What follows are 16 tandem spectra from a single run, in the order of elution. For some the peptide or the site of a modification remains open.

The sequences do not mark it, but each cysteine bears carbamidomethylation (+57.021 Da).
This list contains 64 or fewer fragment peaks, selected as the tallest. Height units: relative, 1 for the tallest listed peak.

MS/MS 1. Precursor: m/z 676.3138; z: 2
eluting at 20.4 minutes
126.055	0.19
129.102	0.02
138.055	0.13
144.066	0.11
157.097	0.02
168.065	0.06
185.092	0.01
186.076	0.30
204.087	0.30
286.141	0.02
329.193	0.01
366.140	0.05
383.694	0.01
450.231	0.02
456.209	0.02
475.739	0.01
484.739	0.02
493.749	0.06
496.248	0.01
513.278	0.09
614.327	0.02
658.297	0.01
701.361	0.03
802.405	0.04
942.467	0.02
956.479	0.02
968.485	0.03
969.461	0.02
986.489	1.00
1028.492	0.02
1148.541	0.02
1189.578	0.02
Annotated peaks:
- y3, 329.193
- y5, 513.278
- y6, 614.327
- y7, 701.361
- y8, 802.405
- y9^2, 450.231
- b2, 185.092
- b3, 286.141
- b7, 658.297
- y5-NH3, 496.248
- b5-H2O, 456.209
- a2, 157.097
- HexNAc fragment, 138.055
- HexNAc fragment, 144.066
- HexNAc-2H2O, 168.065
- HexNAc-H2O, 186.076
- HexNAc, 204.087
- HexHexNAc, 366.140
- Y0^2, 493.749
- Y0, 986.489
- Y1, 1189.578
ID: SPTSTPSPGR plus O-linked sugar of composition HexNAc1Hex1 (+365.132 Da), site not determined (fairly high)

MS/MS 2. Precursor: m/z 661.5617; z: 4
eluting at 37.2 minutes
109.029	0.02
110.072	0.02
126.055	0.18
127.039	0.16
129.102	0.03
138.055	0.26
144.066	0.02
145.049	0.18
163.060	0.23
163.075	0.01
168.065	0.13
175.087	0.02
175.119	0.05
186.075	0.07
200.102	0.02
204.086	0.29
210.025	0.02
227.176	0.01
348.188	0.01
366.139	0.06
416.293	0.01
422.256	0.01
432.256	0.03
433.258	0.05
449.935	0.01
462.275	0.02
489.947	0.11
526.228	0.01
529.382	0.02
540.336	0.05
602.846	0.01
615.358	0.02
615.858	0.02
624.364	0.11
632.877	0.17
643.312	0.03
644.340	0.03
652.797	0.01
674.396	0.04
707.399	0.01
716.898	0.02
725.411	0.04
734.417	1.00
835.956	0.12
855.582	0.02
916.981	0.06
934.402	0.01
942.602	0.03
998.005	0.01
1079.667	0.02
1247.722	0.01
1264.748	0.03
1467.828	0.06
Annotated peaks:
- y1, 175.119
- y3, 416.293
- y4, 529.382
- y8, 855.582
- y9, 942.602
- y10, 1079.667
- y10^2, 540.336
- HexNAc fragment, 138.055
- HexNAc fragment, 144.066
- HexNAc-2H2O, 168.065
- HexNAc-H2O, 186.075
- HexNAc, 204.086
- HexHexNAc, 366.139
- Y0^3, 422.256
- Y1^3, 489.947
- Y0^2, 632.877
- Y1^2, 734.417
- Y2^2, 835.956
- Y3^2, 916.981
- Y4^2, 998.005
- Y0, 1264.748
- Y1, 1467.828
- internal LL, 227.176
- immonium H, 110.072
ID: AN(HexNAc2Hex6)HSGAVVLLKR (fairly high)
Share of listed intensity explained: 65%
Organism: Mus musculus

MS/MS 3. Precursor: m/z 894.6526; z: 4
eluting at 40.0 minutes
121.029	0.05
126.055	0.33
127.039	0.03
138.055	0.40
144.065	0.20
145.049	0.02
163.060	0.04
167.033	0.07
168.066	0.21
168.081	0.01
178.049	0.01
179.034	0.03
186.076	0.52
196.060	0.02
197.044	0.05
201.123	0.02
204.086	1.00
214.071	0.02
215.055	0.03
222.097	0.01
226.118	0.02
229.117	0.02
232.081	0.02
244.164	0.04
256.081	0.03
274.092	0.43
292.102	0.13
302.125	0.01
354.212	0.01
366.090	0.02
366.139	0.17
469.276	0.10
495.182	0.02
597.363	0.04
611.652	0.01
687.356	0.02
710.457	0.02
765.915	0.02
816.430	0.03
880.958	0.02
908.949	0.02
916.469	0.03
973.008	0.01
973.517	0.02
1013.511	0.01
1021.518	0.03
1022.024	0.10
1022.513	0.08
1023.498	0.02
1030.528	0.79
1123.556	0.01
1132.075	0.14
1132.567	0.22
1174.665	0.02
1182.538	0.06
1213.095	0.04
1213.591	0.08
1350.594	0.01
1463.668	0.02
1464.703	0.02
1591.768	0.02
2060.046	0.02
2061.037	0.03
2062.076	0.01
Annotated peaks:
- y2, 244.164
- y4, 469.276
- y5, 597.363
- y6, 710.457
- y10, 1174.665
- y13^2, 765.915
- y14^2, 816.430
- y15^2, 880.958
- y16^2, 916.469
- y17^2, 973.008
- b2, 229.117
- b12, 1350.594
- b13, 1463.668
- b14, 1591.768
- b16^2, 908.949
- y3-H2O, 354.212
- a2, 201.123
- HexNAc fragment, 138.055
- HexNAc fragment, 144.065
- HexNAc-2H2O, 168.066
- HexNAc-H2O, 186.076
- HexNAc, 204.086
- NeuAc-H2O, 274.092
- NeuAc, 292.102
- HexHexNAc, 366.139
- Y0^3, 687.356
- Y0^2, 1030.528
- Y1^2, 1132.075
- Y0, 2060.046
- internal PQ, 226.118
- y17^2 isotope, 973.517
- Y1^2 isotope, 1132.567
- Y0 isotope, 2061.037
ID: DLAET(O-HexNAc3Hex2NeuAc2)NNQHQQALKPQPK (fairly high)
Share of listed intensity explained: 78%
Organism: Mus musculus

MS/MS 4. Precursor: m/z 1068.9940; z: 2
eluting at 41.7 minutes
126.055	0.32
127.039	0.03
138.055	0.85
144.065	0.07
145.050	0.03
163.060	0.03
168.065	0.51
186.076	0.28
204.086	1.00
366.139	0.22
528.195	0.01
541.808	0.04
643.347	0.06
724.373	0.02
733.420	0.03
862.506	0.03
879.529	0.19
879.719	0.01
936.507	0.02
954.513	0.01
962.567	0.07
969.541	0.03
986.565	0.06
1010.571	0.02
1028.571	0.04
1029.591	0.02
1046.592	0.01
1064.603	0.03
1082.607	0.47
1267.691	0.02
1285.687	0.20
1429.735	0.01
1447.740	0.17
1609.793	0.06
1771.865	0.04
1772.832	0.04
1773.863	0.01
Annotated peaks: none
ID: no reliable match

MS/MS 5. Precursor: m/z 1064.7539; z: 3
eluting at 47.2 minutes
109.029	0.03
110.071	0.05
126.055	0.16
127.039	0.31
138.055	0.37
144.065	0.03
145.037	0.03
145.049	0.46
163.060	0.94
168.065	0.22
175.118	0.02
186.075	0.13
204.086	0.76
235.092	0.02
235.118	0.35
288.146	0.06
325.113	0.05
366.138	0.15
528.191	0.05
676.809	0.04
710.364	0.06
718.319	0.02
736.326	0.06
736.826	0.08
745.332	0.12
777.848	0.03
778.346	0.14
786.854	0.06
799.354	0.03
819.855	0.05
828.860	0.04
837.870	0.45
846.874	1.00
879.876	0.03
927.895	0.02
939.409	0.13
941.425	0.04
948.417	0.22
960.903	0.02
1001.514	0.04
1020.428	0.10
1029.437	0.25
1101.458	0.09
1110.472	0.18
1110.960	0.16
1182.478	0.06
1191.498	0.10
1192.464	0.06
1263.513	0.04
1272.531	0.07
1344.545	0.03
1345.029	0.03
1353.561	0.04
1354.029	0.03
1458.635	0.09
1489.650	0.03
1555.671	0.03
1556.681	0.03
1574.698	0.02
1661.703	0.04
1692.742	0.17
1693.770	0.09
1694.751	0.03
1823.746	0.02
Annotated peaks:
- y1, 175.118
- y5, 710.364
- y7, 941.425
- y11^2, 676.809
- b2, 235.118
- b3-H2O, 288.146
- HexNAc fragment, 138.055
- HexNAc fragment, 144.065
- HexNAc-2H2O, 168.065
- HexNAc-H2O, 186.075
- HexNAc, 204.086
- HexHexNAc, 366.138
- Hex2HexNAc, 528.191
- Y0^2, 745.332
- Y1^2, 846.874
- Y2^2, 948.417
- Y3^2, 1029.437
- Y4^2, 1110.472
- Y5^2, 1191.498
- Y0, 1489.650
- Y1, 1692.742
- immonium H, 110.071
ID: HPAN(HexNAc2Hex8)ECAPYQFR (fairly high)
Share of listed intensity explained: 51%
Organism: Mus musculus

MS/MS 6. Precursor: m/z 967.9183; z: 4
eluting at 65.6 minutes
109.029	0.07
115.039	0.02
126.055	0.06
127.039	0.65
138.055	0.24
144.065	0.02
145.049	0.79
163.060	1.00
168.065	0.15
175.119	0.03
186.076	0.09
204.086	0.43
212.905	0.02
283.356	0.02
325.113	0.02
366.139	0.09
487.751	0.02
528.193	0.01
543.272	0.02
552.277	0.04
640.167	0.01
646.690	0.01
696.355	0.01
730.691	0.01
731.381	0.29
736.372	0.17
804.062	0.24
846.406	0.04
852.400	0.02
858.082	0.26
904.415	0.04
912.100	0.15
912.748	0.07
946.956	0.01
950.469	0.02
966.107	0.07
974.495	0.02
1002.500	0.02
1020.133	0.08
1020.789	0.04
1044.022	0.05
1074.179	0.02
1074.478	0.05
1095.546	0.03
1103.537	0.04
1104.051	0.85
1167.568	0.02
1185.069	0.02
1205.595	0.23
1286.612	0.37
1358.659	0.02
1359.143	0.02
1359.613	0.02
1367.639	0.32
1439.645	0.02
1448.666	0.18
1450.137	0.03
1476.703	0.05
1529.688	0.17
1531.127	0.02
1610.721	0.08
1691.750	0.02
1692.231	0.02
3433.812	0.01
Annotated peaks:
- y1, 175.119
- y6, 731.381
- y7, 846.406
- y8, 974.495
- y8^2, 487.751
- y9, 1103.537
- y9^2, 552.277
- b13^2, 736.372
- y9-H2O^2, 543.272
- HexNAc fragment, 138.055
- HexNAc fragment, 144.065
- HexNAc-2H2O, 168.065
- HexNAc-H2O, 186.076
- HexNAc, 204.086
- HexHexNAc, 366.139
- Hex2HexNAc, 528.193
- Y2^3, 804.062
- Y3^3, 858.082
- Y4^3, 912.100
- Y5^3, 966.107
- Y0^2, 1002.500
- Y1^2, 1104.051
- Y2^2, 1205.595
- Y3^2, 1286.612
- Y4^2, 1367.639
- Y5^2, 1448.666
ID: IRIN(HexNAc2Hex9)TTSDEKDPTNPFR (fairly high)
Share of listed intensity explained: 54%
Organism: Mus musculus

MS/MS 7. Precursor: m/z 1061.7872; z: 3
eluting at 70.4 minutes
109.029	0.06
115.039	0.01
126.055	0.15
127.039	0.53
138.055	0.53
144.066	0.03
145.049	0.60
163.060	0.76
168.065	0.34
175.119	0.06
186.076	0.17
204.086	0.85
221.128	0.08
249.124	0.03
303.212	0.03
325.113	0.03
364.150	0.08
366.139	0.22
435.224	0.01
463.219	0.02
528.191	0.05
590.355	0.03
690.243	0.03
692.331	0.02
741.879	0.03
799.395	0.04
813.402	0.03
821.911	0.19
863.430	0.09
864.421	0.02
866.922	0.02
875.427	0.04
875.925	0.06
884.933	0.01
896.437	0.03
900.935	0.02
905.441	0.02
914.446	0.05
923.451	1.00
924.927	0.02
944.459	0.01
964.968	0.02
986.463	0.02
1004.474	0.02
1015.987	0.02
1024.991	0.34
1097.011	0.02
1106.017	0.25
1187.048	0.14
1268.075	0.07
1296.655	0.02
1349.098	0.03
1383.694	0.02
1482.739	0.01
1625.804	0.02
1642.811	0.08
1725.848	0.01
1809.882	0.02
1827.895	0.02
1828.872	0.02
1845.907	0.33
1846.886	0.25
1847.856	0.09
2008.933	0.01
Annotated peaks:
- y1, 175.119
- y2, 303.212
- y5, 590.355
- b2, 249.124
- b3, 364.150
- b4, 463.219
- a2, 221.128
- a4, 435.224
- HexNAc fragment, 138.055
- HexNAc fragment, 144.066
- HexNAc-2H2O, 168.065
- HexNAc-H2O, 186.076
- HexNAc, 204.086
- HexHexNAc, 366.139
- Hex2HexNAc, 528.191
- Y0^2, 821.911
- Y1^2, 923.451
- Y2^2, 1024.991
- Y3^2, 1106.017
- Y4^2, 1187.048
- Y5^2, 1268.075
- Y0, 1642.811
- Y1, 1845.907
ID: TFDVSNFQN(HexNAc2Hex7)SSIKR (fairly high)
Share of listed intensity explained: 60%
Organism: Mus musculus

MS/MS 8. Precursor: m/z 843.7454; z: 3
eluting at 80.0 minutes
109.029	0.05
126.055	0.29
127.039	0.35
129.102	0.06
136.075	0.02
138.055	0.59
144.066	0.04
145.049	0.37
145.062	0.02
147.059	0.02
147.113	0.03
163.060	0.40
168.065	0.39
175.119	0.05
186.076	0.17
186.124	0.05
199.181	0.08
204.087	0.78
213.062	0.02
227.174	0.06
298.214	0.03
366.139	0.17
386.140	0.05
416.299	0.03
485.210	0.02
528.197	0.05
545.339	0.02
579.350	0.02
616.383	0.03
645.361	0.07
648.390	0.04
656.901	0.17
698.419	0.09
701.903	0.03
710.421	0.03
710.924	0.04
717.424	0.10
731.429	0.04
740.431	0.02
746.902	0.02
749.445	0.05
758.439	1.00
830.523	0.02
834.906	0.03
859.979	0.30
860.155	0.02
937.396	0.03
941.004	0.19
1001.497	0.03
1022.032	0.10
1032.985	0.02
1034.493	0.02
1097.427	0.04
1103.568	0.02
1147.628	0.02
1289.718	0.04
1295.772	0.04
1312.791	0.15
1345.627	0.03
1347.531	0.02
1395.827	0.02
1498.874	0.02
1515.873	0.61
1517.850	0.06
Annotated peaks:
- y1, 147.113
- y3, 416.299
- y4, 545.339
- y5, 616.383
- y6, 717.424
- y7, 830.523
- b2, 227.174
- b3, 298.214
- y1-H2O, 129.102
- b6-NH3, 579.350
- a2, 199.181
- HexNAc fragment, 138.055
- HexNAc fragment, 144.066
- HexNAc-2H2O, 168.065
- HexNAc-H2O, 186.076
- HexNAc, 204.087
- HexHexNAc, 366.139
- Hex2HexNAc, 528.197
- Y0^2, 656.901
- Y1^2, 758.439
- Y2^2, 859.979
- Y3^2, 941.004
- Y4^2, 1022.032
- Y0, 1312.791
- Y1, 1515.873
ID: LLAAN(HexNAc2Hex5)ITAELRK (fairly high)
Share of listed intensity explained: 66%
Organism: Mus musculus

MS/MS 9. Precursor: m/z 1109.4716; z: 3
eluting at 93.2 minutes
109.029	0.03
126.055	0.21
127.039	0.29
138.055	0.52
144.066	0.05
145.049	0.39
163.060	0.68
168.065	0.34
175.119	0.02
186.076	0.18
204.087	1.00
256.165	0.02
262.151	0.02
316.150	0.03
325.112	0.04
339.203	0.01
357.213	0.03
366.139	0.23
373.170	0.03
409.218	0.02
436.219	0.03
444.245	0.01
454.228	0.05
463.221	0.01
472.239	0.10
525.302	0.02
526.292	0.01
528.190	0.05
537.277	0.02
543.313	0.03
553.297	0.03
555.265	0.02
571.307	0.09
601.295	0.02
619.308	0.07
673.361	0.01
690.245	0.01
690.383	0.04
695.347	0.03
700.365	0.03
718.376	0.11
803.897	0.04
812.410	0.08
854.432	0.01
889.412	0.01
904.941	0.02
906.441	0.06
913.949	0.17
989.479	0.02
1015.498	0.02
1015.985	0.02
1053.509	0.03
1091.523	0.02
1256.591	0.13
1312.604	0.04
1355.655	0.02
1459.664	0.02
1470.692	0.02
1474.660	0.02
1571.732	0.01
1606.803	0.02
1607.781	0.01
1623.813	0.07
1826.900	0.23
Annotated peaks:
- y1, 175.119
- y2, 262.151
- y3, 409.218
- y4, 537.277
- y6, 695.347
- y8, 906.441
- y9, 1053.509
- b3, 256.165
- b4, 357.213
- b5, 472.239
- b6, 571.307
- b7, 718.376
- y8-NH3, 889.412
- b4-H2O, 339.203
- b5-H2O, 454.228
- b6-H2O, 553.297
- b7-H2O, 700.365
- a5, 444.245
- a6, 543.313
- a7, 690.383
- HexNAc fragment, 138.055
- HexNAc fragment, 144.066
- HexNAc-2H2O, 168.065
- HexNAc-H2O, 186.076
- HexNAc, 204.087
- HexHexNAc, 366.139
- Hex2HexNAc, 528.190
- Y0^2, 812.410
- Y1^2, 913.949
- Y0, 1623.813
- Y1, 1826.900
- internal VTD, 316.150
- internal GVTD, 373.170
- internal TDVF, 463.221
ID: VGVTDVFPN(HexNAc2Hex8)GTQFSR (fairly high)
Share of listed intensity explained: 62%
Organism: Mus musculus

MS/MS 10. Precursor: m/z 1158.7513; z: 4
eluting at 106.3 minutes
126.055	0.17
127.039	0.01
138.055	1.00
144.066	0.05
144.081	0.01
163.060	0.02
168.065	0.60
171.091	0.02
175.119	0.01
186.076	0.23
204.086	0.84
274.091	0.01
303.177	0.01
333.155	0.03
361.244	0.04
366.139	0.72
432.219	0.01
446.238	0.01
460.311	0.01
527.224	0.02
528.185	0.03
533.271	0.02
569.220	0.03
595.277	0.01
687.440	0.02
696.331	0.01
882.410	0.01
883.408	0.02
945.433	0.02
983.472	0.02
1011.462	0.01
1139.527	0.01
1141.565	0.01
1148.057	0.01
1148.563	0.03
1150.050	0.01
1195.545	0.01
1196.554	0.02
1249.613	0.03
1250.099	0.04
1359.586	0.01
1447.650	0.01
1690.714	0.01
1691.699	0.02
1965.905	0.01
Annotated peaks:
- y3, 361.244
- y4, 460.311
- y6, 687.440
- b3, 333.155
- b4, 446.238
- b5, 533.271
- HexNAc fragment, 138.055
- HexNAc fragment, 144.066
- HexNAc-2H2O, 168.065
- HexNAc-H2O, 186.076
- HexNAc, 204.086
- HexHexNAc, 366.139
- Y0^2, 1148.057
- Y1^2, 1249.613
- Y0^2 isotope, 1148.563
ID: AFNISPNDTSSGSCGINLVTLK with an N-glycan of about 2337 Da, composition not settled (fairly high)

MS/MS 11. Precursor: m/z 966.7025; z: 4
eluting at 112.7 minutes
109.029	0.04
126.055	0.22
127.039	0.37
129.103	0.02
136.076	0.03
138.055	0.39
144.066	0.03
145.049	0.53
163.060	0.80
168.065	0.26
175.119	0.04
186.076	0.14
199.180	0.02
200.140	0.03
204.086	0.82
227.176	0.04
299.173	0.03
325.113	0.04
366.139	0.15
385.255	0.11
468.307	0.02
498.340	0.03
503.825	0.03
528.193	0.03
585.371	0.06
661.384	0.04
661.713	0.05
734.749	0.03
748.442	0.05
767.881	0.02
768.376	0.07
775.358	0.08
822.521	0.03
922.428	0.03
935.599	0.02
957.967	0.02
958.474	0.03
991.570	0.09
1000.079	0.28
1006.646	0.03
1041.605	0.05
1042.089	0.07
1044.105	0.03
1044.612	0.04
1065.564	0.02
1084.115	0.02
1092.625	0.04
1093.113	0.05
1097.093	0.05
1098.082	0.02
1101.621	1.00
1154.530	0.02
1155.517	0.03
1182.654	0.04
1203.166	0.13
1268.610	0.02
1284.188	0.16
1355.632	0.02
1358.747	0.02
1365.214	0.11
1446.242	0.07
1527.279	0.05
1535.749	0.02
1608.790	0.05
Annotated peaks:
- y1, 175.119
- y3, 385.255
- y4, 498.340
- y5, 585.371
- y6, 748.442
- b7, 822.521
- b8, 935.599
- b8^2, 468.307
- b9, 1006.646
- b9^2, 503.825
- HexNAc fragment, 138.055
- HexNAc fragment, 144.066
- HexNAc-2H2O, 168.065
- HexNAc-H2O, 186.076
- HexNAc, 204.086
- HexHexNAc, 366.139
- Hex2HexNAc, 528.193
- Y1^3, 734.749
- Y0^2, 1000.079
- Y1^2, 1101.621
- Y2^2, 1203.166
- Y3^2, 1284.188
- Y4^2, 1365.214
- Y5^2, 1446.242
- immonium Y, 136.076
ID: DKLRPIVIAMN(HexNAc2Hex9)YSLPLR (fairly high)
Share of listed intensity explained: 56%
Organism: Mus musculus

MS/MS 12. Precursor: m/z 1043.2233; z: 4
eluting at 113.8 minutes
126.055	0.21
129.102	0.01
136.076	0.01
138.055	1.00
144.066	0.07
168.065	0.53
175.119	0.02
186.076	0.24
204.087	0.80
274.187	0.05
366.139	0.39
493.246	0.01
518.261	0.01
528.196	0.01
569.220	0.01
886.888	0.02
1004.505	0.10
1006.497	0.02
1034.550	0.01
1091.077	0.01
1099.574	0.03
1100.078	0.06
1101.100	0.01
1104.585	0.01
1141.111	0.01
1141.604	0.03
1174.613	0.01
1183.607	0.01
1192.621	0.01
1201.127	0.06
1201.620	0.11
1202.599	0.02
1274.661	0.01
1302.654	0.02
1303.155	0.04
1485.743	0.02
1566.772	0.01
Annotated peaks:
- y1, 175.119
- y2, 274.187
- y4, 518.261
- y8, 1004.505
- b4-H2O, 493.246
- b11-NH3, 1274.661
- HexNAc fragment, 138.055
- HexNAc fragment, 144.066
- HexNAc-2H2O, 168.065
- HexNAc-H2O, 186.076
- HexNAc, 204.087
- HexHexNAc, 366.139
- Hex2HexNAc, 528.196
- Y0^2, 1099.574
- Y1^2, 1201.127
- Y2^2, 1302.654
- immonium Y, 136.076
- Y0^2 isotope, 1100.078
- Y1^2 isotope, 1201.620
- Y2^2 isotope, 1303.155
ID: YFSIIKNQTVPFLEEDVR, glycosylated (about 1972 Da of glycan, composition uncertain) (fairly high)

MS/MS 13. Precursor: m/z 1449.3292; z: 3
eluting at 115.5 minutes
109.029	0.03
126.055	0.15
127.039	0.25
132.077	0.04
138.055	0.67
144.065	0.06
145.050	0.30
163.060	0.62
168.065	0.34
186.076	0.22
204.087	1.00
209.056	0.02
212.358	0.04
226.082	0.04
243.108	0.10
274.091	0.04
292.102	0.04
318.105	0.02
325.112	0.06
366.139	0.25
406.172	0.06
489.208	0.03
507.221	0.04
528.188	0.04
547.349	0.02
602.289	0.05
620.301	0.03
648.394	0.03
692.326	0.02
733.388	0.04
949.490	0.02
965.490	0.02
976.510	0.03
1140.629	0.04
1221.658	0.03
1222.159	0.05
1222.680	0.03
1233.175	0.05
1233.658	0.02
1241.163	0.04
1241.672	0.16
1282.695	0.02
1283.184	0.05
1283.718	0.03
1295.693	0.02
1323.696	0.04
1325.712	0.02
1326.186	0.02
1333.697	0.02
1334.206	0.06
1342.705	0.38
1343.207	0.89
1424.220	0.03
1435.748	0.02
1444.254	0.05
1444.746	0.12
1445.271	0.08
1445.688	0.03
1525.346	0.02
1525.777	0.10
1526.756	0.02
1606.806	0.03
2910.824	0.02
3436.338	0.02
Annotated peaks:
- y5, 547.349
- y6, 648.394
- b2, 243.108
- b3, 406.172
- b4, 507.221
- b5, 620.301
- b6, 733.388
- b13, 1606.806
- b2-NH3, 226.082
- b4-H2O, 489.208
- b5-H2O, 602.289
- HexNAc fragment, 138.055
- HexNAc fragment, 144.065
- HexNAc-2H2O, 168.065
- HexNAc-H2O, 186.076
- HexNAc, 204.087
- HexHexNAc, 366.139
- Hex2HexNAc, 528.188
- Y0^2, 1241.163
- Y1^2, 1342.705
- Y2^2, 1444.254
- Y1^2 isotope, 1343.207
- Y2^2 isotope, 1444.746
ID: NQYTLIEFNLNQKNLTSTVLK, glycosylated (about 1865 Da of glycan, composition uncertain) (fairly high)

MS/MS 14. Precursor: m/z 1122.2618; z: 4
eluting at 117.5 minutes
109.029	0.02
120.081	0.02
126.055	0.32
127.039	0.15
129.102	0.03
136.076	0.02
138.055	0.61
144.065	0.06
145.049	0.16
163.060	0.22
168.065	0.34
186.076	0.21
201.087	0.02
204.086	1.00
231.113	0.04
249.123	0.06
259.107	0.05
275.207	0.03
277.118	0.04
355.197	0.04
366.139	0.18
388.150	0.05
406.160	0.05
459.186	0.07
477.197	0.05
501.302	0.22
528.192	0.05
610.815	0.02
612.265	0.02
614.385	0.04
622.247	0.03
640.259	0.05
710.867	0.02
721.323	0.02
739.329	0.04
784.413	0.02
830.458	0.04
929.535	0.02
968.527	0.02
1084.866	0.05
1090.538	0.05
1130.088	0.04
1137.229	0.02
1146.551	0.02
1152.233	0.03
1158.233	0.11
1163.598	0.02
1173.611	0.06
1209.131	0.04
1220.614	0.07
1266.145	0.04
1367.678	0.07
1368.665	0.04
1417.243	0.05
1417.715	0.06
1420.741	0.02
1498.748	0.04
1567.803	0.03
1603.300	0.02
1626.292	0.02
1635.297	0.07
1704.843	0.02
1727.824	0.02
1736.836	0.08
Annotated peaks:
- y2, 275.207
- y4, 501.302
- y5, 614.385
- y7, 830.458
- y8, 929.535
- y10, 1163.598
- y11, 1220.614
- y11^2, 610.815
- y13, 1420.741
- y13^2, 710.867
- y14, 1567.803
- y14^2, 784.413
- y18^2, 968.527
- y21^2, 1130.088
- y22^2, 1173.611
- y23^2, 1209.131
- y24^2, 1266.145
- b2, 277.118
- b3, 406.160
- b4, 477.197
- b5, 640.259
- b6, 739.329
- y1-H2O, 129.102
- y10-NH3, 1146.551
- b2-H2O, 259.107
- b3-H2O, 388.150
- b4-H2O, 459.186
- b5-H2O, 622.247
- b6-H2O, 721.323
- a2, 249.123
- a5, 612.265
- HexNAc fragment, 138.055
- HexNAc fragment, 144.065
- HexNAc-2H2O, 168.065
- HexNAc-H2O, 186.076
- HexNAc, 204.086
- HexHexNAc, 366.139
- Hex2HexNAc, 528.192
- Y0^3, 1090.538
- Y1^3, 1158.233
- Y0^2, 1635.297
- Y1^2, 1736.836
- internal EA, 201.087
- internal PEK, 355.197
- immonium F, 120.081
- immonium Y, 136.076
ID: EFEAYVN(HexNAc2Hex5)ASGEHGIVVFSLGSM(ox)VSEIPEKK (fairly high)
Share of listed intensity explained: 75%

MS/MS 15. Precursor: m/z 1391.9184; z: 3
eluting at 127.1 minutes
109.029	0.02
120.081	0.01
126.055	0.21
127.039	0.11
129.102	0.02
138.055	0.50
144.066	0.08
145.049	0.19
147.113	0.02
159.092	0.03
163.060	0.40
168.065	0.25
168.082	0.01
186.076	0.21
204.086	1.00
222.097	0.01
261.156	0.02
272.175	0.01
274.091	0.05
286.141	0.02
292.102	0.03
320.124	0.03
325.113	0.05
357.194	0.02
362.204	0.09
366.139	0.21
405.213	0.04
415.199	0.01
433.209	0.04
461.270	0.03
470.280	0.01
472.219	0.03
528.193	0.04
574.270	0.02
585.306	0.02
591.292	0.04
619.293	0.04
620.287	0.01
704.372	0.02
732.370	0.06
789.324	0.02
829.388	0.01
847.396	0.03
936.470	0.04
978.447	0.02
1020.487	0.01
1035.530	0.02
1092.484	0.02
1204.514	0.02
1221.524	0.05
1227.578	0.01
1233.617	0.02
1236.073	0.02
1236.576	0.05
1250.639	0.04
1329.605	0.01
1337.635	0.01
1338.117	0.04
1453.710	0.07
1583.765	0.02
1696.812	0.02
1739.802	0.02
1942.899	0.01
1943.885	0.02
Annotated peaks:
- y1, 147.113
- y2, 261.156
- y3, 362.204
- y4, 461.270
- y12, 1250.639
- y16, 1739.802
- b3, 320.124
- b4, 433.209
- b5, 619.293
- b6, 732.370
- b7, 847.396
- b8, 978.447
- b9, 1092.484
- b10, 1221.524
- y1-H2O, 129.102
- y12-NH3, 1233.617
- b4-H2O, 415.199
- b7-H2O, 829.388
- b10-NH3, 1204.514
- a4, 405.213
- a5, 591.292
- HexNAc fragment, 138.055
- HexNAc fragment, 144.066
- HexNAc-2H2O, 168.065
- HexNAc-H2O, 186.076
- HexNAc, 204.086
- HexHexNAc, 366.139
- Hex2HexNAc, 528.193
- Y0^2, 1236.073
- Y1^2, 1337.635
- internal DGL, 286.141
- internal GLW, 357.194
- internal GLWI, 470.280
- internal DGLW, 472.219
- immonium F, 120.081
- immonium W, 159.092
ID: FDGLWIDMNEPSSFVNGTVTNK plus an N-glycan near 1703 Da; its composition is open (fairly high)

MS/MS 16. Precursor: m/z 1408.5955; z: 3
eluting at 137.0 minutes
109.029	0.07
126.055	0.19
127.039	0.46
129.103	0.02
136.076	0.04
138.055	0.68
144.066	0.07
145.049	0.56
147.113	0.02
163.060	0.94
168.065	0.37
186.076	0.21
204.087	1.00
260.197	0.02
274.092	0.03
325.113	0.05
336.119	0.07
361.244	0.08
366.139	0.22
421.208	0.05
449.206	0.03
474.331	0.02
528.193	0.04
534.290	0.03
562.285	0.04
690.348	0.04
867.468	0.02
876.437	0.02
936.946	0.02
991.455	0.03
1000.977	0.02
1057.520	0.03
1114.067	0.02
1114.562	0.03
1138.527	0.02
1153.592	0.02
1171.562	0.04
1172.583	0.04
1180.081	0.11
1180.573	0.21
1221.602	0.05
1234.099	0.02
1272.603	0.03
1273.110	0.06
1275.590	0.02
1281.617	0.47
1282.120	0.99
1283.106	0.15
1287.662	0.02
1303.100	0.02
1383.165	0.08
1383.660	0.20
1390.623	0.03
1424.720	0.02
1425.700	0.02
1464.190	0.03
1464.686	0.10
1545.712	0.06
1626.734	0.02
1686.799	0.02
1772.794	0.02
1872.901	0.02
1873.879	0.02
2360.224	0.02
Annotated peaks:
- y1, 147.113
- y2, 260.197
- y3, 361.244
- y4, 474.331
- b3, 336.119
- b4, 449.206
- b5, 562.285
- b6, 690.348
- b7, 876.437
- b8, 991.455
- b9, 1138.527
- b10, 1275.590
- b11, 1390.623
- y1-H2O, 129.103
- a4, 421.208
- a5, 534.290
- HexNAc fragment, 138.055
- HexNAc fragment, 144.066
- HexNAc-2H2O, 168.065
- HexNAc-H2O, 186.076
- HexNAc, 204.087
- HexHexNAc, 366.139
- Hex2HexNAc, 528.193
- Y0^2, 1180.081
- Y1^2, 1281.617
- Y2^2, 1383.165
- Y3^2, 1464.190
- immonium Y, 136.076
- Y0^2 isotope, 1180.573
- Y1^2 isotope, 1282.120
- Y2^2 isotope, 1383.660
- Y3^2 isotope, 1464.686
ID: YGDILQWDFHDSFFN(HexNAc2Hex9)LTLK (fairly high)
Share of listed intensity explained: 63%
Organism: Mus musculus

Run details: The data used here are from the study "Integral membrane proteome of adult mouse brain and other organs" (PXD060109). Sample source (organism): Mus musculus. Recorded for this sample: genotype: wild type; material: intestine; extract: integral membrane fraction (carbonate-extracted); time: adult. The sample was digested using trypsin.